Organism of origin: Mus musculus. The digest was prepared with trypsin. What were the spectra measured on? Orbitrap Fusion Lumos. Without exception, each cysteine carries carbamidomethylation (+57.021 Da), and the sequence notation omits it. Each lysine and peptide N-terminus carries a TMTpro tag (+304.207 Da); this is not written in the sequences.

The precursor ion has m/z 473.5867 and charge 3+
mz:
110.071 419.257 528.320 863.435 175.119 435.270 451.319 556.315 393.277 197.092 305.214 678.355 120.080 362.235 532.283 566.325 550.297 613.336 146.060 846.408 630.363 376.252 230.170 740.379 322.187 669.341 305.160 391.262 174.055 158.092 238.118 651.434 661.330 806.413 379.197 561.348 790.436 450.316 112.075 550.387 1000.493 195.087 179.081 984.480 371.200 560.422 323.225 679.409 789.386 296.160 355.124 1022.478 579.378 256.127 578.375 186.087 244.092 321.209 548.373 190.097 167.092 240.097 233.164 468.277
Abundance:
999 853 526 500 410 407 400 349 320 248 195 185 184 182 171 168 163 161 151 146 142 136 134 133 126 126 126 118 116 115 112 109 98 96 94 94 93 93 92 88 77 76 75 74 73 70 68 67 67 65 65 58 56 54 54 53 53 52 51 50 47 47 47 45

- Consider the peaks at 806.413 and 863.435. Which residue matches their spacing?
  Peak-to-peak difference 57.022; matches glycine (G), residue mass 57.021.

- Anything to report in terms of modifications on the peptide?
  No reportable modification.

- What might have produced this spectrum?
  GGHGQQDLFR
Estimated confidence: secure, 99%

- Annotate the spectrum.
  110.071 is H immonium; 120.080 is F immonium; 158.092 is y1-NH3; 167.092 is internal-GH-CO; 175.119 is y1; 186.087 is internal-GQ; 195.087 is internal-GH; 244.092 is internal-QD; 305.160 is y2-NH3; 305.214 is whole tag; 322.187 is y2; 362.235 is b1; 371.200 is b5++; 391.262 is a2; 419.257 is b2; 435.270 is y3; 528.320 is a3; 532.283 is y4-H2O; 550.297 is y4; 556.315 is b3; 613.336 is b4; 661.330 is y5-NH3; 678.355 is y5; 789.386 is y6-NH3; 806.413 is y6; 846.408 is y7-NH3; 863.435 is y7; 984.480 is b7; 1000.493 is y8

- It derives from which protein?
  TBC1 domain family member 10A (Tbc1d10a, P58802), residues 172 to 181.

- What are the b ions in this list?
  b1, b2, b3, b4, b5 and b7.

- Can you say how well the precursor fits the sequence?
  By calculation the m/z is 473.5868, which means an error of -0.3 ppm.

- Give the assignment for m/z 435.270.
  m/z 435.270 is y3: the last 3 residues (LFR), charge 1+.